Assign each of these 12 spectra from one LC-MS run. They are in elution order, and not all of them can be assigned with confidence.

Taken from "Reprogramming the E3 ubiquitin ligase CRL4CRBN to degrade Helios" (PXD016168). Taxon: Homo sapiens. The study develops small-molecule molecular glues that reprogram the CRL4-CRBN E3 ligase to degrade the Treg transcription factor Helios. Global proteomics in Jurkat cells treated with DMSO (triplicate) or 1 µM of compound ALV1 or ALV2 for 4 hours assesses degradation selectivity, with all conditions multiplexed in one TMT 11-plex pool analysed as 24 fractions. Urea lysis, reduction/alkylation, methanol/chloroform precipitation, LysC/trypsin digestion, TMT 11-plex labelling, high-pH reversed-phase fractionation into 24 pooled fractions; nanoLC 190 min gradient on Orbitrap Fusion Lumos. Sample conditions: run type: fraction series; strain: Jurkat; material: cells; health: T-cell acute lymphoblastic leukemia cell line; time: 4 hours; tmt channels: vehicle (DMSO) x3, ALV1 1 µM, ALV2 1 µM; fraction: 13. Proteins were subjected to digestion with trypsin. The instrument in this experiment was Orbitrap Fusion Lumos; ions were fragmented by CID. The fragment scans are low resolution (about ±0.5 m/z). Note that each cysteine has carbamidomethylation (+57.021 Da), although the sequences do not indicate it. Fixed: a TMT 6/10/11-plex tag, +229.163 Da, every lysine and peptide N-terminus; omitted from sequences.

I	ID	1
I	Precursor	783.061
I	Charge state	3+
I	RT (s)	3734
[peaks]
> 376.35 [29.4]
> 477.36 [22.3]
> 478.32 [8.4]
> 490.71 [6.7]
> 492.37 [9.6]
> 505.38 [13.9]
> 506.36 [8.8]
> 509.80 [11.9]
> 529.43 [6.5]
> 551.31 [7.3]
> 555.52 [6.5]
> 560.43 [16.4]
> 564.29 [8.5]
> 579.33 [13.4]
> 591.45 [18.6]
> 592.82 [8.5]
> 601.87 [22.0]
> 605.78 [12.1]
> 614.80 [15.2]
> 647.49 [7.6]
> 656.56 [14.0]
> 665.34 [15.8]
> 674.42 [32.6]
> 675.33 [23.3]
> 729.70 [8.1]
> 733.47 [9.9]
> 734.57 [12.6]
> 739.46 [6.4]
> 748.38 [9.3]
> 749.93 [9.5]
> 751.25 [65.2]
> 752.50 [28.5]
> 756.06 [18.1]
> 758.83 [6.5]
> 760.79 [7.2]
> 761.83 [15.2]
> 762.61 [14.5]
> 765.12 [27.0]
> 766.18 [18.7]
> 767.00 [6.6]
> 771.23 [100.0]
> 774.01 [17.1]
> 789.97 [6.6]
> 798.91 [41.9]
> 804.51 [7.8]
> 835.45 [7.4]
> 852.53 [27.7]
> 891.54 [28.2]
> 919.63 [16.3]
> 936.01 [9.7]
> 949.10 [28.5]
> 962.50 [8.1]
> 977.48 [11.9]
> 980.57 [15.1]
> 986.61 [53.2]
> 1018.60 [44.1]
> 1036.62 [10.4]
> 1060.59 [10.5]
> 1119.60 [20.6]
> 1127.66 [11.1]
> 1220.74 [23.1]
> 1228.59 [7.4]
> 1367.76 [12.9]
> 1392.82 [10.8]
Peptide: YVSPQDVTTM(+15.99)QTCNTK
Certainty: almost certain, 99%
Order taken from the database: Y1-V2, P4-Q5, D6-V7
Fragment matches:
376.35,y1
477.36,y2
591.45,y3
852.53,y5
980.57,y6
490.71,y6^2
1127.66,y7
564.29,y7^2
1228.59,y8
614.80,y8^2
665.34,y9^2
492.37,b2
579.33,b3
804.51,b5
1018.60,b7
1119.60,b8
560.43,b8^2
1220.74,b9
1367.76,b10
748.38,b11^2
798.91,b12^2
936.01,b14^2
986.61,b15^2
733.47,y4-18
835.45,y5-17
656.56,y9-18^2
601.87,b9-18^2
739.46,b11-18^2
789.97,b12-18^2
891.54,a6
919.63,b6 or y14-18^2
478.32,y2 13C

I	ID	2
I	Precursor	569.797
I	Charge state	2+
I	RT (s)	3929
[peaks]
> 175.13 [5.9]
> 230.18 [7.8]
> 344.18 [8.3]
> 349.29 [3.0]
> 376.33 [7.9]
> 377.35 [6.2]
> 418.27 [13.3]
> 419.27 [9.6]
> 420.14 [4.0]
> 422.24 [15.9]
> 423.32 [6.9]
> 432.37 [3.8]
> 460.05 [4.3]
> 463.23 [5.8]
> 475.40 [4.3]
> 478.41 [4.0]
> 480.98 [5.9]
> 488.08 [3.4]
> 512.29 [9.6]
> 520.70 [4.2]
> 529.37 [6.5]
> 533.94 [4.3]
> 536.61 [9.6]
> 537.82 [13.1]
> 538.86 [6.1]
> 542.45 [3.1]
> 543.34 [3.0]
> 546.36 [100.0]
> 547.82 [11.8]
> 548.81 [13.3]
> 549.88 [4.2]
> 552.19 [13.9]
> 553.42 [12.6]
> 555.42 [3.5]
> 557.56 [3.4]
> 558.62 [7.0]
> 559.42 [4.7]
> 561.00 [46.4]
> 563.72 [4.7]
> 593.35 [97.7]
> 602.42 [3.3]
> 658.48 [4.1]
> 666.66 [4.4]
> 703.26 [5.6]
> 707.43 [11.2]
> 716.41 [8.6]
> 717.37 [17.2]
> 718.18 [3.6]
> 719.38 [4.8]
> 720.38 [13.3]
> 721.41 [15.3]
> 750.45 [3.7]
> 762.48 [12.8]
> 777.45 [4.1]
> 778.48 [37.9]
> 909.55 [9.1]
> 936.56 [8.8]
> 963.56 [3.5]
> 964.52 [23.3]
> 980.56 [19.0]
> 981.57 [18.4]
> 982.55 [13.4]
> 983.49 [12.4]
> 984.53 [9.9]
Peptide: FTDNAWR
Certainty: almost certain, 99%
Order taken from the database: none
Fragment matches:
175.13,y1
432.37,y3
546.36,y4
762.48,y6
377.35,b1
478.41,b2
593.35,b3
707.43,b4
778.48,b5
964.52,b6
344.18,y2-17
529.37,y4-17
349.29,a1
750.45,a5
936.56,a6
561.00,parent-18^2

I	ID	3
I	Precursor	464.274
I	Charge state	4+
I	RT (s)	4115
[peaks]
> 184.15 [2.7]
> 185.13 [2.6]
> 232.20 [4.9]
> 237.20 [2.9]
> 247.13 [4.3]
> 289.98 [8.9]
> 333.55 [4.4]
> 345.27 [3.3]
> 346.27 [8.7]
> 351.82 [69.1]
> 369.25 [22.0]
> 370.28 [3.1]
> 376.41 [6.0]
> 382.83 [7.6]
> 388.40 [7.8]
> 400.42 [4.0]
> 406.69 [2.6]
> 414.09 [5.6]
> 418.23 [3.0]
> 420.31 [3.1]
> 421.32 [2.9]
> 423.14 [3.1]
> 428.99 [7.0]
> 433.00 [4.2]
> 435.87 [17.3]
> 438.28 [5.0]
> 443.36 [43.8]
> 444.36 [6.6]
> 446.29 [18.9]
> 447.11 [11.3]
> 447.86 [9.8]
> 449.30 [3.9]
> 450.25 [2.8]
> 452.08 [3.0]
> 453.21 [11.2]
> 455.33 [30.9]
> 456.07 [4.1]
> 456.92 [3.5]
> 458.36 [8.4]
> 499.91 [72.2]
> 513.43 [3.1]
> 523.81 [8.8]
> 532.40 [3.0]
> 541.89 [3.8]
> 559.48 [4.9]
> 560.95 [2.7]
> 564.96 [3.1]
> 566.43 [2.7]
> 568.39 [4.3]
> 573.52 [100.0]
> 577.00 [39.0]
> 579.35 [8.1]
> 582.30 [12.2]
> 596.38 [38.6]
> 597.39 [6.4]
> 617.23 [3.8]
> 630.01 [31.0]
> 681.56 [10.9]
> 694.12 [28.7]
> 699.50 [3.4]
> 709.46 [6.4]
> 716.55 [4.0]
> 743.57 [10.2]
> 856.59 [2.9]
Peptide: KDPAQFLQVHGR
Certainty: almost certain, 99%
Order taken from the database: K1-D2, P3-A4, G11-R12
Fragment matches:
232.20,y2
369.25,y3
596.38,y5
709.46,y6
856.59,y7
428.99,y7^2
577.00,y10^2
351.82,b2^2
435.87,b4^2
499.91,b5^2
573.52,b6^2
630.01,b7^2
694.12,b8^2
743.57,b9^2
579.35,y5-17
559.48,a1
370.28,y3 13C
597.39,y5 13C

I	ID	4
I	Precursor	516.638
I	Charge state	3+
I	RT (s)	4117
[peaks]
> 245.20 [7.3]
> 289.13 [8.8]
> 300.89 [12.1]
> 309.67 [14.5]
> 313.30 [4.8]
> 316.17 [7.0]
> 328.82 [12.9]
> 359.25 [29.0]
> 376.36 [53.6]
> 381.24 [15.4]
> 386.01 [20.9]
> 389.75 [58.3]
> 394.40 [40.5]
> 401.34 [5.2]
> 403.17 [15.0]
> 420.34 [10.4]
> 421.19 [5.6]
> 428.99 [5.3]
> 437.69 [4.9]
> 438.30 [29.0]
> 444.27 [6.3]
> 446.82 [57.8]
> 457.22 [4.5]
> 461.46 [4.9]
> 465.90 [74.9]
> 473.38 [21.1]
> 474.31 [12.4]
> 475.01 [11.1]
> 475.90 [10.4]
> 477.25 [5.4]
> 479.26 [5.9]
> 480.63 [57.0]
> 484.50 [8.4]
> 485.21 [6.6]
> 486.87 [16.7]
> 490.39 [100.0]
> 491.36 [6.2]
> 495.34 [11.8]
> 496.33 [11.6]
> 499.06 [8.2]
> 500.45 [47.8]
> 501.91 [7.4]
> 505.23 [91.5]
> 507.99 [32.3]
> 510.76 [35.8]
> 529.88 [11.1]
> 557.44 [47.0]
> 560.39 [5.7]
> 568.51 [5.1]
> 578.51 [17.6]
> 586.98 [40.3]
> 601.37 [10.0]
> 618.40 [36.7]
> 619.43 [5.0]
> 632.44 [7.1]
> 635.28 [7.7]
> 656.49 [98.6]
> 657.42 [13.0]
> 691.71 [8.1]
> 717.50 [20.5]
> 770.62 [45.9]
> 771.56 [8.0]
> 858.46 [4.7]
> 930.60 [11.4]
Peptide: TLLVNCQNK
Certainty: almost certain, 99%
Order taken from the database: T1-L2
Fragment matches:
376.36,y1
490.39,y2
618.40,y3
389.75,y4^2
446.82,y5^2
444.27,b2
557.44,b3
656.49,b4
328.82,b4^2
770.62,b5
386.01,b5^2
930.60,b6
465.90,b6^2
529.88,b7^2
586.98,b8^2
473.38,y2-17
601.37,y3-17
510.76,parent-18^3
491.36,y2 13C
619.43,y3 13C
657.42,b4 13C
771.56,b5 13C

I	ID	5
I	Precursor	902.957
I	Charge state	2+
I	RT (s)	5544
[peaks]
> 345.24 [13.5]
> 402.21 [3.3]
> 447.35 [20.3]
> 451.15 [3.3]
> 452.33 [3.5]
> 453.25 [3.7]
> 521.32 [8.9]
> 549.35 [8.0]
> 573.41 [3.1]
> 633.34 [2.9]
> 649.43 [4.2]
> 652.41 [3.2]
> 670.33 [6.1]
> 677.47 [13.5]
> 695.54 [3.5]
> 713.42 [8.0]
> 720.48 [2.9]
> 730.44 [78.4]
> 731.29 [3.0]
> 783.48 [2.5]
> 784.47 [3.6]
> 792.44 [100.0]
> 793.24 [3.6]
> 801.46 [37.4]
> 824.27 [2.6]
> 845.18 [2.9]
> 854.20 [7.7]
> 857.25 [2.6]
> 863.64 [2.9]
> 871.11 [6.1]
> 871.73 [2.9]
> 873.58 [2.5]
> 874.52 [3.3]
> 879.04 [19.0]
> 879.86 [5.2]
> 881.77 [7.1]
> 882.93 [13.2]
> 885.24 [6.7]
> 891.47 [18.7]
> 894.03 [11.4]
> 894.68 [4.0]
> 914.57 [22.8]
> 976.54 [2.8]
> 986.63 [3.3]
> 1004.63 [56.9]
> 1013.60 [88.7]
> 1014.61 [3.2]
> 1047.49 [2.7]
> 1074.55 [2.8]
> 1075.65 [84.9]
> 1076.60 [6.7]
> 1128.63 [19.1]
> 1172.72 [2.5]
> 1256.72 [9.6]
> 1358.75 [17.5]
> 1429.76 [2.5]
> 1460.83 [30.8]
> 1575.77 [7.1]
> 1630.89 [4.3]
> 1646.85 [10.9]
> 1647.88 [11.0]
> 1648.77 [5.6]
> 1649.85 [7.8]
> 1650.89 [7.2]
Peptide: DGFQDVLAPGEGSAGR
Certainty: almost certain, 99%
Order taken from the database: G10-E11, G12-G15
Fragment matches:
447.35,y5
633.34,y7
730.44,y8
801.46,y9
914.57,y10
1013.60,y11
1128.63,y12
1256.72,y13
1460.83,y15
345.24,b1
402.21,b2
549.35,b3
677.47,b4
792.44,b5
891.47,b6
1004.63,b7
1075.65,b8
1172.72,b9
1358.75,b11
1630.89,b15
713.42,y8-17
783.48,y9-18
784.47,y9-17
873.58,b6-18
874.52,b6-17
986.63,b7-18
521.32,a3
649.43,a4
863.64,a6
976.54,a7
894.03,parent-18^2
731.29,y8 13C
793.24,b5 13C
1014.61,y11 13C
1076.60,b8 13C

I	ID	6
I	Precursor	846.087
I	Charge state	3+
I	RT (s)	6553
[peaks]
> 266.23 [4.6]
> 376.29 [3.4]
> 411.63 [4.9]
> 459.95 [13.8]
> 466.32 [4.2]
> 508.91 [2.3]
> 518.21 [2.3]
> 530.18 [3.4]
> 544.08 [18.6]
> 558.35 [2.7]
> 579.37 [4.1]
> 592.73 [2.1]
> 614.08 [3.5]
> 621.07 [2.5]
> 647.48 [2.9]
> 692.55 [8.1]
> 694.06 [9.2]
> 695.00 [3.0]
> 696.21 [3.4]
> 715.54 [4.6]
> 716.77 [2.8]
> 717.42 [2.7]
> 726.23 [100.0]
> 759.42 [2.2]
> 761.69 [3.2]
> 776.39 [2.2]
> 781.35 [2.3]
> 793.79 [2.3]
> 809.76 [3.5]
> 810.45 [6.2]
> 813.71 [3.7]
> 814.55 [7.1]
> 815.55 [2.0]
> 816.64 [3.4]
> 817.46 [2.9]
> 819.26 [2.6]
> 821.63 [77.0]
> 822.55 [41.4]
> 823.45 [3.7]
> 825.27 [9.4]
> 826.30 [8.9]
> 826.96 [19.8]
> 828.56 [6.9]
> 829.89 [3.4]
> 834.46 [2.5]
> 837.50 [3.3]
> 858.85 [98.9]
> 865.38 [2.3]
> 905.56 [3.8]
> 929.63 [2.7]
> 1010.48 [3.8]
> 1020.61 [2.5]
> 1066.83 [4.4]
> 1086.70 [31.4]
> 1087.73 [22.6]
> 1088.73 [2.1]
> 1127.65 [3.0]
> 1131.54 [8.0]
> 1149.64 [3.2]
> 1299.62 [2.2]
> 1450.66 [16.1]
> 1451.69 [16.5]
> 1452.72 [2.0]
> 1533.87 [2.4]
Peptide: VHLLEPPAPGM(+15.99)EDEEELETR
Certainty: almost certain, 99%
Order taken from the database: V1-H2, P7-A8, P9-G10, L17-R20
Fragment matches:
518.21,y4
647.48,y5
776.39,y6
905.56,y7
1020.61,y8
1149.64,y9
1450.66,y12
726.23,y12^2
858.85,y15^2
466.32,b2
579.37,b3
692.55,b4
821.63,b5
459.95,b6^2
1086.70,b8
544.08,b8^2
621.07,b10^2
816.64,b13^2
1131.54,y9-18 or b18^2
822.55,b5 13C
1087.73,b8 13C
1451.69,y12 13C

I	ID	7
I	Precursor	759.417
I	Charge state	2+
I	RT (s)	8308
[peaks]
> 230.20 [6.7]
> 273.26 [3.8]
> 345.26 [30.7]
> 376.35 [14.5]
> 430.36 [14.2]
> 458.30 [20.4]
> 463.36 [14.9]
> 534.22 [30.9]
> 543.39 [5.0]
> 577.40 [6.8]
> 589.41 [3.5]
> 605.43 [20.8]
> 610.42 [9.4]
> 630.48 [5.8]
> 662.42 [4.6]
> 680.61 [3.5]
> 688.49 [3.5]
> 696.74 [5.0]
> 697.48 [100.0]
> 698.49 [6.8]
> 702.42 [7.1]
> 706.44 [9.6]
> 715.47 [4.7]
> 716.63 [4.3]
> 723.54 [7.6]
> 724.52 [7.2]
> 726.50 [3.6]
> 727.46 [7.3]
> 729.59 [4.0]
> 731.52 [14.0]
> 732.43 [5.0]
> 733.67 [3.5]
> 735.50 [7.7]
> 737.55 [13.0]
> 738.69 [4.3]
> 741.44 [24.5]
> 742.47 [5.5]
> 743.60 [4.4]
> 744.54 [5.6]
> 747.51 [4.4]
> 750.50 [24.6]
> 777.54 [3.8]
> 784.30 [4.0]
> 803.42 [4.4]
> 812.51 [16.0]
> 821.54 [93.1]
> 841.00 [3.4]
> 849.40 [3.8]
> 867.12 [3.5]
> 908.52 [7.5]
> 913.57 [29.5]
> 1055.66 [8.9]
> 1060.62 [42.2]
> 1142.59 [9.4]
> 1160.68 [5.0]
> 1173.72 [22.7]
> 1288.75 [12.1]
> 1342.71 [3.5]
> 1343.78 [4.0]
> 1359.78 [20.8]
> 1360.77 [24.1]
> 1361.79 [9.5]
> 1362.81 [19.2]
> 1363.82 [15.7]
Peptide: DIFTDSFSK
Certainty: almost certain, 99%
Order taken from the database: none
Fragment matches:
376.35,y1
463.36,y2
610.42,y3
697.48,y4
812.51,y5
913.57,y6
1060.62,y7
1173.72,y8
345.26,b1
458.30,b2
605.43,b3
706.44,b4
821.54,b5
908.52,b6
1055.66,b7
1142.59,b8
688.49,b4-18
803.42,b5-18
430.36,a2
577.40,a3
750.50,parent-18^2
698.49,y4 13C

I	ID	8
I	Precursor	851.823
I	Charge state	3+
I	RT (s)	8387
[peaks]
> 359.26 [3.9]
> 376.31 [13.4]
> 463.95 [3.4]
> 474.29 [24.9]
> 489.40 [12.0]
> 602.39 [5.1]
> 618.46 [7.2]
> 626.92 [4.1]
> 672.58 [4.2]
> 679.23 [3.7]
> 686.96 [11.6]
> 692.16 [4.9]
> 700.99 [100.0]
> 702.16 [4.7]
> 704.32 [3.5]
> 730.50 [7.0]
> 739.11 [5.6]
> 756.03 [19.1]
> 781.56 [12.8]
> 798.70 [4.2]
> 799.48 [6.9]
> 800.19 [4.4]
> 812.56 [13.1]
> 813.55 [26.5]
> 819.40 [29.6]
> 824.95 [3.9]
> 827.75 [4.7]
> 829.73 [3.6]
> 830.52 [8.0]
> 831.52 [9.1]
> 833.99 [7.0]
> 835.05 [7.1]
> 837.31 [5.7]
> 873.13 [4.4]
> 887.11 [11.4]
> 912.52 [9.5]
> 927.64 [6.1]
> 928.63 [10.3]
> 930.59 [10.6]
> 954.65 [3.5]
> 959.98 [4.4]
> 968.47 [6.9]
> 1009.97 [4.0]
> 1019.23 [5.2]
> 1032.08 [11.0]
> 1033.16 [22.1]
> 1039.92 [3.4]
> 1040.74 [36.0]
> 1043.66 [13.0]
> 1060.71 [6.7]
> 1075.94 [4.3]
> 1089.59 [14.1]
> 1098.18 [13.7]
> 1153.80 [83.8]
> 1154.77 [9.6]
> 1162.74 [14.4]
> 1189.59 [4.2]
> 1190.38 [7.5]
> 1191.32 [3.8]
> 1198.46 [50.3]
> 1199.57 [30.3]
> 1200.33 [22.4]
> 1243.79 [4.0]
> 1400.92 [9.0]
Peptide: EDQQTVLKPQFYEIK
Certainty: almost certain, 99%
Order taken from the database: P9-Q10
Fragment matches:
376.31,y1
489.40,y2
618.46,y3
781.56,y4
928.63,y5
1153.80,y7
756.03,y8^2
812.56,y9^2
1040.74,y13^2
1098.18,y14^2
359.26,b1
474.29,b2
602.39,b3
730.50,b4
831.52,b5
930.59,b6
1043.66,b7
1400.92,b8
700.99,b8^2
887.11,b11^2
1033.16,b13^2
813.55,b10^2 or b5-18
912.52,b6-18 or y11^2
1154.77,y7 13C

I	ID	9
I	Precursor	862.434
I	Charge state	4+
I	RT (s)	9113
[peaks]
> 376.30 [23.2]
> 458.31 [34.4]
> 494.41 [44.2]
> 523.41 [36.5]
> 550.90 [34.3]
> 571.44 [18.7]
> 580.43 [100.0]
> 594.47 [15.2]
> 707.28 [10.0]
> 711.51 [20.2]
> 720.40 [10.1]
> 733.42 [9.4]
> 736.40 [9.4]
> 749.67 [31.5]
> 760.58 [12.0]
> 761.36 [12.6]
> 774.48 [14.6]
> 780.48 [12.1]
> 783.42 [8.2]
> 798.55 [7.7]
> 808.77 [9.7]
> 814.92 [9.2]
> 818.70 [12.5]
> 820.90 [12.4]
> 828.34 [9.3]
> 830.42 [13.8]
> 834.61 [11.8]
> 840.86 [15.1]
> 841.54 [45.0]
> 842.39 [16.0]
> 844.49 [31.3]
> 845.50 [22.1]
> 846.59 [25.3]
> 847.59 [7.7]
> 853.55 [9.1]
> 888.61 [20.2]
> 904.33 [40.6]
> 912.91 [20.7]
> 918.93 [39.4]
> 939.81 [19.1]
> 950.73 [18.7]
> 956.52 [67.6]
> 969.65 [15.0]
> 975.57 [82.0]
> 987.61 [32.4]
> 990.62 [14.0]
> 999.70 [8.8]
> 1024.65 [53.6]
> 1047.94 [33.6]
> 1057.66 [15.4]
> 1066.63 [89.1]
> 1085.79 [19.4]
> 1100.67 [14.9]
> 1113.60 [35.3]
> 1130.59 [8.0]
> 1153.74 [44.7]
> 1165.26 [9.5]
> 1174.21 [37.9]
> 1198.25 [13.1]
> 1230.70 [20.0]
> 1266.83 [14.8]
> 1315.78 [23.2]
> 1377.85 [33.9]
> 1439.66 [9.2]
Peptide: TGLGSENVISQPNEFEHTPQEDDLGFK
Certainty: almost certain, 99%
Order taken from the database: T1-E6, P12-E14, F15-T18, P19-Q20, E21-D23
Fragment matches:
376.30,y1
523.41,y2
580.43,y3
1066.63,y16^2
711.51,y16^3
1130.59,y17^2
1174.21,y18^2
783.42,y18^3
1230.70,y19^2
820.90,y19^3
774.48,b6
888.61,b7
987.61,b8
1100.67,b9
1315.78,b11
828.34,b14^2
1085.79,b18^2
1198.25,b20^2
1377.85,b23^2
1057.66,y16-18^2
1165.26,y18-18^2
969.65,b8-18

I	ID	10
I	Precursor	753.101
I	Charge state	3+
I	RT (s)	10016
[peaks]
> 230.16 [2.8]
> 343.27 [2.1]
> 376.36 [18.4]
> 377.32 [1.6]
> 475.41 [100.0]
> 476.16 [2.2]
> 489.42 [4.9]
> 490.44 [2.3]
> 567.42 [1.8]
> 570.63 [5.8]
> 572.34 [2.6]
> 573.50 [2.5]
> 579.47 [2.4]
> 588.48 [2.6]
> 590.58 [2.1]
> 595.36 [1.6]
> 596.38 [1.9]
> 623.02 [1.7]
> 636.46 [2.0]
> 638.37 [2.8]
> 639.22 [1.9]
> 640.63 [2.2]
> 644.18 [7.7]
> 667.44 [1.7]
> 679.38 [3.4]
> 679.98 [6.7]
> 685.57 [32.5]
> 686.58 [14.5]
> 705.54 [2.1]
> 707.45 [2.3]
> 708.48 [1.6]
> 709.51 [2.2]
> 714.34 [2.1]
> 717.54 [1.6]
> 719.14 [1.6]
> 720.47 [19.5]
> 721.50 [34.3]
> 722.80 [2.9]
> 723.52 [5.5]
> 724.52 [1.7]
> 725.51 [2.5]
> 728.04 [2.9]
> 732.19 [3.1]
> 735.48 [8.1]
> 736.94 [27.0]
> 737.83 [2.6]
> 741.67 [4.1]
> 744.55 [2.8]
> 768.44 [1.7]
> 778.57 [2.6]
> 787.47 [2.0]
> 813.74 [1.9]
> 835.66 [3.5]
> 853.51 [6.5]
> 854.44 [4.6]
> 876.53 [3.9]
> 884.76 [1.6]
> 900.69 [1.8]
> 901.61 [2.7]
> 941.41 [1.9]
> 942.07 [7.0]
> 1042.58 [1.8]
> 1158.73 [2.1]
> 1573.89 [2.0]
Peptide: EITFPPGSVEASQPVLK
Certainty: almost certain, 98%
Order taken from the database: E1-F4, P5-V9, E10-A11, S12-Q13
Fragment matches:
376.36,y1
489.42,y2
588.48,y3
685.57,y4
343.27,y4^2
720.47,b4
579.47,b9^2
679.38,b11^2
835.66,b14^2
377.32,y1 13C
686.58,y4 13C

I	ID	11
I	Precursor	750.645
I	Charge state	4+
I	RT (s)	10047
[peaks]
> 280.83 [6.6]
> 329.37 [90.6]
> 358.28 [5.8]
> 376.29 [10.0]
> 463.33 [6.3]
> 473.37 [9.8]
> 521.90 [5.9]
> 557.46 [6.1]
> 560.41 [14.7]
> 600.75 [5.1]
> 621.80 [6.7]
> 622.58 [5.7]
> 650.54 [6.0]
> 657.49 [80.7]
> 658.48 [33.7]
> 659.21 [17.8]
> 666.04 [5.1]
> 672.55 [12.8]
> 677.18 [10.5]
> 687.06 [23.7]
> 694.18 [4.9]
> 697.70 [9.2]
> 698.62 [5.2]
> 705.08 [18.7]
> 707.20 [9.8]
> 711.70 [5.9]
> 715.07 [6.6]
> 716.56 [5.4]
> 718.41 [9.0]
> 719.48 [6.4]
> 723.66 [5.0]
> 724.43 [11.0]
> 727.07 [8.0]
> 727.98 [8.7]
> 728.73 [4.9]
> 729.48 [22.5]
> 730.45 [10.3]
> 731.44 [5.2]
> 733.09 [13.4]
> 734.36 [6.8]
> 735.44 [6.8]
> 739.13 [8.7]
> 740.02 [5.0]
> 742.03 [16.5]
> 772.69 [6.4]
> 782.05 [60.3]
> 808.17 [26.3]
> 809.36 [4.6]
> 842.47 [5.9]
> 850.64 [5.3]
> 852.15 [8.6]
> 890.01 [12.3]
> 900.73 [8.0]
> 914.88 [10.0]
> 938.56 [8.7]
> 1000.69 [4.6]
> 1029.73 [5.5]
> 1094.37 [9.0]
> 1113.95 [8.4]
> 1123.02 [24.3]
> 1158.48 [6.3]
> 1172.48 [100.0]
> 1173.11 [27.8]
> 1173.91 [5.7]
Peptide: QPSGDSGLAAETSAISQDLEGVPPSK
Certainty: about even, 60%
Fragment matches:
376.29,y1
463.33,y2
560.41,y3
280.83,y3^2
657.49,y4
329.37,y4^2
672.55,b12^2
808.17,b15^2
1029.73,b19^2
1094.37,b20^2
1123.02,b21^2
1172.48,b22^2
842.47,b16-18^2
658.48,y4 13C

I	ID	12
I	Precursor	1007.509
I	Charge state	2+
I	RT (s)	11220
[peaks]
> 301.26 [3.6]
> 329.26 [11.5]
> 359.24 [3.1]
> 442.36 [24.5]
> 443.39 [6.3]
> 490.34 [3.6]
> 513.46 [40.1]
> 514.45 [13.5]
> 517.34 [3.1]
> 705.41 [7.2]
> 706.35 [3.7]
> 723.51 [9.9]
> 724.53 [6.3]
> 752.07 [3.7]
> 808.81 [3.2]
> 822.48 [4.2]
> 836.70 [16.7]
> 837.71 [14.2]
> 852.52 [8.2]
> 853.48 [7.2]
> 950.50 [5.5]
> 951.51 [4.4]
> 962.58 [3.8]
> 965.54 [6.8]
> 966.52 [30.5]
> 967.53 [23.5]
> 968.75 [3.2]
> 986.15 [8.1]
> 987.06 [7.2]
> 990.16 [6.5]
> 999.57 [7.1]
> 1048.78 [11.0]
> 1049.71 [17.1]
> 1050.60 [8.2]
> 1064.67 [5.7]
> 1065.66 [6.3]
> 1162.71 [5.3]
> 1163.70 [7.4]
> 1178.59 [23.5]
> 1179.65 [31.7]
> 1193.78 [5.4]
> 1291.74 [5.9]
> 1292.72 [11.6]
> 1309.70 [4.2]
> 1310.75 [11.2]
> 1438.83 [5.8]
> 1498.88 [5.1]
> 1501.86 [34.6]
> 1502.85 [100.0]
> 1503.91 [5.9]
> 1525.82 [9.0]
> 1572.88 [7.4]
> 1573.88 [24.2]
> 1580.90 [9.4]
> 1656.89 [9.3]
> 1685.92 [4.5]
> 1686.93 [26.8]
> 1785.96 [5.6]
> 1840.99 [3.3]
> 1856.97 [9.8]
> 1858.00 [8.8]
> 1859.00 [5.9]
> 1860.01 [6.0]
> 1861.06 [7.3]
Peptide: EMSQFIVQCLNPYR
Certainty: highly likely, 90%
Order taken from the database: S3-Q4, C9-R14
Fragment matches:
822.48,y6
950.50,y7
1049.71,y8
1162.71,y9
1309.70,y10
359.24,b1
490.34,b2
705.41,b4
852.52,b5
965.54,b6
1064.67,b7
1291.74,y10-18
1292.72,y10-17
706.35,b4 13C
1050.60,y8 13C